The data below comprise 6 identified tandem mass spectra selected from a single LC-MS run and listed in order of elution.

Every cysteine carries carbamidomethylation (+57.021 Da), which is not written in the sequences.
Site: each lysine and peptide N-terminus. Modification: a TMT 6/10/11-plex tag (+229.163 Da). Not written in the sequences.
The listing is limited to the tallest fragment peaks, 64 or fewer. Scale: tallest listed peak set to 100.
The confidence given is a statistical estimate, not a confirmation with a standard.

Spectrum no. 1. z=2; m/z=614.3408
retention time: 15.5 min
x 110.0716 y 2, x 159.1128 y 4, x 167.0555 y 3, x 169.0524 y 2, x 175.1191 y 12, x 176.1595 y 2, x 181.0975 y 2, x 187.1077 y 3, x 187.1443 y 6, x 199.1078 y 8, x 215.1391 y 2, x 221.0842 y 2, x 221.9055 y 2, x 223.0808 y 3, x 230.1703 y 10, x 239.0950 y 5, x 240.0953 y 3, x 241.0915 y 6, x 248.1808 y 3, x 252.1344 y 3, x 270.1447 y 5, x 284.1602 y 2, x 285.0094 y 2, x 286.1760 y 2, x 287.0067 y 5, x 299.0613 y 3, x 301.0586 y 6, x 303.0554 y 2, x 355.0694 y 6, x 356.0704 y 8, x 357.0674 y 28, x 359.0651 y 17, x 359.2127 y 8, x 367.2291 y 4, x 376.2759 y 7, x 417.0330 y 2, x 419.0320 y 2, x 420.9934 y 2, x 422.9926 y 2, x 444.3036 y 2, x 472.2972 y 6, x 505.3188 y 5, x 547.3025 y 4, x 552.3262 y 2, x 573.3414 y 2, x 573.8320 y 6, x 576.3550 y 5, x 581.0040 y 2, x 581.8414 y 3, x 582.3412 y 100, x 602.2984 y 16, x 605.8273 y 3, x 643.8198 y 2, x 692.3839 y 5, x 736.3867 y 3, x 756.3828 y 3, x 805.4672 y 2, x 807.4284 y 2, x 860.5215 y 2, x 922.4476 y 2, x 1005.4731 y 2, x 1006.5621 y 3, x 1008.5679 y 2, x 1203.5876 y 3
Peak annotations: y1+ +R 175.1191, y6+ 756.3828, b1+ +E 359.2127, b2+ +I 472.2972, y6-CH4SO+ 692.3839, y7-CH4SO+ 805.4672, b6-H2O+ 922.4476, a2+ 444.3036, p-CH4SO++ 582.3412, p-NH3++ 605.8273, Imm-H 110.0716, tag ion 230.1703
Interpretation: EIPHSM(+15.99)LR
Confidence: strong, 90%

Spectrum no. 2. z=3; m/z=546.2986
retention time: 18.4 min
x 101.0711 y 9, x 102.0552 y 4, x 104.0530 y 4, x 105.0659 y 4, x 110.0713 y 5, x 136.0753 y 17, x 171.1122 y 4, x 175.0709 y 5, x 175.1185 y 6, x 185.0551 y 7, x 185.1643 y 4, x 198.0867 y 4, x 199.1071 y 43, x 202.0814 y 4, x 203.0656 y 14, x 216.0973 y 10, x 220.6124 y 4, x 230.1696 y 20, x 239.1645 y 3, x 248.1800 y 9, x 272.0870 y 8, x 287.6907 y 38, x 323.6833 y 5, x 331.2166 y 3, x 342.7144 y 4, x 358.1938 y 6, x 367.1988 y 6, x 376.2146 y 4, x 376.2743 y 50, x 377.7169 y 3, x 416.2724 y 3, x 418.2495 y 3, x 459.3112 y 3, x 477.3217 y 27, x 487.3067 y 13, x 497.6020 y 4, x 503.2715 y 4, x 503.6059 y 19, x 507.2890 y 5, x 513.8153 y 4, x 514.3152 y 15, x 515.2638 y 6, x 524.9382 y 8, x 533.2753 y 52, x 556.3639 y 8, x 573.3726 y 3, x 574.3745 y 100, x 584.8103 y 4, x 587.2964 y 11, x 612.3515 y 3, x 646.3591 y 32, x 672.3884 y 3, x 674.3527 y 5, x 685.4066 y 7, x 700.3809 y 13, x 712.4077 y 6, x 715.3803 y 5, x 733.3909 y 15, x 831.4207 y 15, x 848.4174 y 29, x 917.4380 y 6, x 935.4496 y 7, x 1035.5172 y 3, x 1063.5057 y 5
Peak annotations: y1+ +K 376.2743, y2+ +T 477.3217, y2++ 239.1645, y3+ +P 574.3745, y3++ 287.6907, b1+ +T 331.2166, b2+ +S 418.2495, b3+ +D 533.2753, b4+ +L 646.3591, b5+ +S 733.3909, b6+ +D 848.4174, b7+ +S 935.4496, b8+ +Q 1063.5057, y2-H2O+ 459.3112, y3-H2O+ 556.3639, y4-NH3+ 685.4066, y4-H2O++ 342.7144, b3-H2O+ 515.2638, b5-H2O+ 715.3803, b7-H2O+ 917.4380, a8+ 1035.5172, int(PT-CO) 171.1122, int(SD-CO) 175.0709, int(SD-H2O) 185.0551, int(SQ-H2O) 198.0867, int(PT) 199.1071, int(SD) 203.0656, int(SQ) 216.0973, Imm-Q 101.0711, tag ion 230.1696
Interpretation: TSDLSDSQPTK
Confidence: very strong, 99%

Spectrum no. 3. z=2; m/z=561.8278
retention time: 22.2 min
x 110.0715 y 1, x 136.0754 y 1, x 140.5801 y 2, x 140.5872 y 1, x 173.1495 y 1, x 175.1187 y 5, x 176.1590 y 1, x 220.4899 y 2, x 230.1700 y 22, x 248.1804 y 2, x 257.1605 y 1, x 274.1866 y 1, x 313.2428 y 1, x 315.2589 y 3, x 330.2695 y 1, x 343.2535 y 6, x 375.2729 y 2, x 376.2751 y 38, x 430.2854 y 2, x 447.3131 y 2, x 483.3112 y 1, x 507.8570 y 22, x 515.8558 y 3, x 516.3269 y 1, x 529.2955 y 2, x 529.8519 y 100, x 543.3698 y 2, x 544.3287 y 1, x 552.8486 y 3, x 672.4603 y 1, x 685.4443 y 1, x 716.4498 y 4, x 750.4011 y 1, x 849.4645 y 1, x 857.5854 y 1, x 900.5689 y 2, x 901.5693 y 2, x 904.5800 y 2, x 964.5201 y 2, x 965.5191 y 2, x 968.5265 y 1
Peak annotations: y1+ +R 175.1187, y2+ +V 274.1866, b5+ 750.4011, b6+ +V 849.4645, y2-NH3+ 257.1605, tag ion 230.1700
Interpretation: FTSQGVVR
Confidence: strong, 90%

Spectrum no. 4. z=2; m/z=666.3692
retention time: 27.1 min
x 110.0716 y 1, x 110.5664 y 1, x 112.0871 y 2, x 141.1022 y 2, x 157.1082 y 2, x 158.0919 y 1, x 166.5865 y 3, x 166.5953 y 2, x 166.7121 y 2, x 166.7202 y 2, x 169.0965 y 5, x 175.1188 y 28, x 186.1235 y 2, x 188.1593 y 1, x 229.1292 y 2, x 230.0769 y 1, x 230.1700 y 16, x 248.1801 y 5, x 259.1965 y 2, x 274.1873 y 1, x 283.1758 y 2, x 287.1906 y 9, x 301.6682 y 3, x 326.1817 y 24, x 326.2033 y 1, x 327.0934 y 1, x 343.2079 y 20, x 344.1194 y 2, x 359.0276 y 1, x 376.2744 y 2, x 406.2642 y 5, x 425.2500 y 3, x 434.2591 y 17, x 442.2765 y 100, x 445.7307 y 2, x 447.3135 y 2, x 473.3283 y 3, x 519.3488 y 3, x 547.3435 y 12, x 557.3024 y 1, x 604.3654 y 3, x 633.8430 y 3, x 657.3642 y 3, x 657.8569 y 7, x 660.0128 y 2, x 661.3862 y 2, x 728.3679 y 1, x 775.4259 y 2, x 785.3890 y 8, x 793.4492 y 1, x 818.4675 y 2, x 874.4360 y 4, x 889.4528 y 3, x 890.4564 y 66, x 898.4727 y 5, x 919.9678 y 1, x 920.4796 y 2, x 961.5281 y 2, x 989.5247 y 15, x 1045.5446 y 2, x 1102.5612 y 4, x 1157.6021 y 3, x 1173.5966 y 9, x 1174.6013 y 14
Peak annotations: y1+ +R 175.1188, y3+ +PA 343.2079, y4+ +V 442.2765, y5+ +D 557.3024, y7+ +GN 728.3679, y8+ +G 785.3890, y9+ +I 898.4727, y10+ +F 1045.5446, b1+ +G 287.1906, b2+ +F 434.2591, b3+ +I 547.3435, b4+ +G 604.3654, b5+ +G 661.3862, b6+ +N 775.4259, b7+ +D 890.4564, b8+ +V 989.5247, y1-H2O+ 157.1082, y1-NH3+ 158.0919, y2-NH3+ 229.1292, y3-NH3+ 326.1817, y4-NH3+ 425.2500, a1+ 259.1965, a2+ 406.2642, a3+ 519.3488, a8+ 961.5281, p-H2O++ 657.3642, p-NH3++ 657.8569, int(PA-CO) 141.1022, int(PA) 169.0965, int(ND) 230.0769, int(GGND) 344.1194, Imm-R-NH3 112.0871, tag ion 230.1700
Interpretation: GFIGGNDVPAR
Confidence: very strong, 99%

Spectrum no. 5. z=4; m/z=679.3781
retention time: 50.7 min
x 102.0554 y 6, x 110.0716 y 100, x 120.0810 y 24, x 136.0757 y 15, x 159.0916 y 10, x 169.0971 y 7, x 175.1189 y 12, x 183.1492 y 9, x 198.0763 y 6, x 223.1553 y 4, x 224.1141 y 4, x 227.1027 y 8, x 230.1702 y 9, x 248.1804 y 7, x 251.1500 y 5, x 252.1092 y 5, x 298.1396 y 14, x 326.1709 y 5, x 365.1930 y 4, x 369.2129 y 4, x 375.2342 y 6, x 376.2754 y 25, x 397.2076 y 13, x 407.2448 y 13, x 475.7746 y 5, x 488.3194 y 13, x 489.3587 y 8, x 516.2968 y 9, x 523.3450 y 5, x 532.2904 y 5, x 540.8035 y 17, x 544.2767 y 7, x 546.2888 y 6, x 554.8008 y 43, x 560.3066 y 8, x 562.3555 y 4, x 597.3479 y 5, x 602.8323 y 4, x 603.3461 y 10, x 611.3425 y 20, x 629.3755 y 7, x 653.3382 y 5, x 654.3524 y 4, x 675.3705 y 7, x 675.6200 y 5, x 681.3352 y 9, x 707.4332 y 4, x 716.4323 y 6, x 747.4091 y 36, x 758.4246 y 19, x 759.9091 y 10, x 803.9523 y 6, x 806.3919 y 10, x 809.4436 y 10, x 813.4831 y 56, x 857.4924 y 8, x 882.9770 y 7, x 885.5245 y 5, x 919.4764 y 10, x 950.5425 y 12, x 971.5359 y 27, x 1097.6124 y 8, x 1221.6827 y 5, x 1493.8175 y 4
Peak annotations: y1+ +R 175.1189, y3+ +LS 375.2342, y4+ +I 488.3194, y5+ +D 603.3461, y6+ +L 716.4323, y7+ +P 813.4831, y7++ 407.2448, y8+ +H 950.5425, y8++ 475.7746, y9+ +F 1097.6124, y13+ 1493.8175, y13++ 747.4091, y14++ +L 803.9523, b3+ +GQT 516.2968, b4+ +L 629.3755, b5+ +E 758.4246, b6+ +V 857.4924, b7+ +N 971.5359, b8++ +H 554.8008, b9+ +L 1221.6827, b9++ 611.3425, b12++ +PAE 759.9091, b13++ +V 809.4436, b14++ +F 882.9770, y11-H2O++ 654.3524, b8-NH3++ 546.2888, b9-NH3++ 602.8323, int(PA) 169.0971, int(HL-CO) 223.1553, int(NH-CO) 224.1141, int(HL) 251.1500, int(NH) 252.1092, int(PAE) 298.1396, int(PLD) 326.1709, int(NHL) 365.1930, int(PAEV) 397.2076, int(PAEVF) 544.2767, int(PAEVFH) 681.3352, Imm-E 102.0554, Imm-H 110.0716, Imm-F 120.0810, tag ion 230.1702
Interpretation: GQTLEVNHLPAEVFHPLDILSR
Confidence: very strong, 99%

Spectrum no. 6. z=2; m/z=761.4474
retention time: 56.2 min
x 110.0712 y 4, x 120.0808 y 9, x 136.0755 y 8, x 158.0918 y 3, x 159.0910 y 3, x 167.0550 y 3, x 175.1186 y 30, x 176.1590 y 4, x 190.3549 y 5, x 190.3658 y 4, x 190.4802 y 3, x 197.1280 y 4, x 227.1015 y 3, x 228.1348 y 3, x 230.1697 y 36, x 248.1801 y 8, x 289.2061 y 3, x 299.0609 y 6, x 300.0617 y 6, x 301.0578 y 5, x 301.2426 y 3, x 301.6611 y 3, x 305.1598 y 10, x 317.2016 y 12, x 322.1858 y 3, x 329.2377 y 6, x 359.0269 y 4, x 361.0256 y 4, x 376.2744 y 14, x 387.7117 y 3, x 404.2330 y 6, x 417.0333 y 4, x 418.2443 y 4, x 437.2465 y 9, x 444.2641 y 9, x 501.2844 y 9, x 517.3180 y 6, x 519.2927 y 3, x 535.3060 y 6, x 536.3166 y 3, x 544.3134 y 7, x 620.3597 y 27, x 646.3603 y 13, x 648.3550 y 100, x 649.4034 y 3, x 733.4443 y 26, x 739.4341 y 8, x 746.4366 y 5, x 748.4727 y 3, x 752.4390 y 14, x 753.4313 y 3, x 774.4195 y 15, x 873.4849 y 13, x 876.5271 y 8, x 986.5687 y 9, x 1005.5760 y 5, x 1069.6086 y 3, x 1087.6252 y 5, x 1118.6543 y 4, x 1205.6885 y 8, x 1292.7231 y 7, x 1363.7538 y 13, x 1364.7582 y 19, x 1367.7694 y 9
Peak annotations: y1+ +R 175.1186, y2+ +F 322.1858, y4+ +TL 536.3166, y5+ +I 649.4034, y6+ +V 748.4727, y7+ +Q 876.5271, y8+ +E 1005.5760, y9+ +L 1118.6543, y10+ +S 1205.6885, b1+ +S 317.2016, b2+ +S 404.2330, b3+ +L 517.3180, b4+ +E 646.3603, b5+ +Q 774.4195, b6+ +V 873.4849, b7+ +I 986.5687, b8+ +T 1087.6252, y1-NH3+ 158.0918, y2-NH3+ 305.1598, y3-NH3+ 418.2443, y4-NH3+ 519.2927, b8-H2O+ 1069.6086, a1+ 289.2061, p-H2O++ 752.4390, Imm-F 120.0808, tag ion 230.1697
Interpretation: SSLEQVITLFR
Confidence: very strong, 99%

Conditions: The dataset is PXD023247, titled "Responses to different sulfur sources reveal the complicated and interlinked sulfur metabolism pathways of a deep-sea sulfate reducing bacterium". This one is from Oceanidesulfovibrio marinus. The sample: run type: fraction series; strain: CS1; material: cells. Digested with trypsin. Acquisition: HCD on Q Exactive Plus.